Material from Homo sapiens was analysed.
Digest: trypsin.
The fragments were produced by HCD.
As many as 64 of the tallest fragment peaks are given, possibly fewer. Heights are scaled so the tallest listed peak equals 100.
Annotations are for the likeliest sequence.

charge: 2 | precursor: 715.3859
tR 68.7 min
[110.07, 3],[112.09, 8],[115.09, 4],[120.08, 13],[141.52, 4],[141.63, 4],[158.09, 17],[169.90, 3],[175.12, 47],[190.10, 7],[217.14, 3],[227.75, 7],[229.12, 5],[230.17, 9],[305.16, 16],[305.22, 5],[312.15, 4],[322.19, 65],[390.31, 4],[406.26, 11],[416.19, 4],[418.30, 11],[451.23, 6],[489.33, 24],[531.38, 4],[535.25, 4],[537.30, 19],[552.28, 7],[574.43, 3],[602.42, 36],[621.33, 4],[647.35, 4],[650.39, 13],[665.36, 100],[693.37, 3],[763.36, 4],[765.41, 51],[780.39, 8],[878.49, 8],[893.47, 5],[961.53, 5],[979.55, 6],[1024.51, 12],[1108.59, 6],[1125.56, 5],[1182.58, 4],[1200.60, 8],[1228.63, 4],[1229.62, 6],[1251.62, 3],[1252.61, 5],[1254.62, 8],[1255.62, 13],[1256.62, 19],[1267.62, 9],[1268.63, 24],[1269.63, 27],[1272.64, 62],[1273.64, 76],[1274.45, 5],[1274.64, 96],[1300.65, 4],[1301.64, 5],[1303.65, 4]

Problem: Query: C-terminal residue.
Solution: Arginine (R).

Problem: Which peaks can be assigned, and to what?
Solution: y5 = 665.36, y2 = 322.19, b4 = 765.41, y1 = 175.12, b2 = 537.30, y1-NH3 = 158.09, y2-NH3 = 305.16, b3 = 650.39, immonium F = 120.08, y8 = 1024.51, b1 = 406.26, immonium R-NH3 = 112.09, y6 = 780.39, b5 = 878.49, y4 = 552.28, b7 = 1108.59, y3 = 451.23, b6 = 979.55, int ID = 229.12, tag ion = 305.22, b6-H2O = 961.53, y7 = 893.47, y5-H2O = 647.35, y6-NH3 = 763.36, y4-NH3 = 535.25

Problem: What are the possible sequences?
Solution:
- [TMTpro]-TMIDLTEFR: 0.99

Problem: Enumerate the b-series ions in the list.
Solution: b1, b2, b3, b4, b5, b6 and b7.

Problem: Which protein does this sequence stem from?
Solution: Centrosomal protein of 290 kDa (CEP290, O15078), residues 513 to 521.

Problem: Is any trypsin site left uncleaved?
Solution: Missed sites: 0.